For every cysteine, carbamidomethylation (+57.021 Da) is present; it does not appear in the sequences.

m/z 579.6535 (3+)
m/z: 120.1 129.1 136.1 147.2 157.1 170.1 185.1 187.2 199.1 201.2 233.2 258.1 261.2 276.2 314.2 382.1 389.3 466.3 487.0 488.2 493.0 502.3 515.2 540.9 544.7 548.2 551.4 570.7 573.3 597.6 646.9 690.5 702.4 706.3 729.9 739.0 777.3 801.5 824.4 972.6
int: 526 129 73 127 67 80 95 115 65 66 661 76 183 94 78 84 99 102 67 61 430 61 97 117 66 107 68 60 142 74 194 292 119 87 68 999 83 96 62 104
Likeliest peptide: FLPSFTDKVEAILEK
Probability: 0.99
Mods: none; Calculated mass: 1735.9396 Da; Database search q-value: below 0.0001; Neutral mass: 1735.939 Da; Order not fixed by the main ion series: F1-L2, F5-K8
Fragment assignments: 147.2: y1, 276.2: y2, 389.3: y3, 502.3: y4, 573.3: y5, 702.4: y6, 801.5: y7, 646.9: y11^2+, 690.5: y12^2+, 739.0: y13^2+, 493.0: y13^3+, 261.2: b2, 129.1: y1-H2O, 258.1: y2-H2O, 729.9: y13-H2O^2+, 233.2: a2, 120.1: imm(F)

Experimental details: The analysed material came from Salmonella phage SPN3US. Sample details: material: cells; medium: M9CA medium with glucose. Peptides were produced with trypsin as the protease. Instrument = Orbitrap Fusion Lumos. Expect fragment mass errors of up to 0.5 m/z.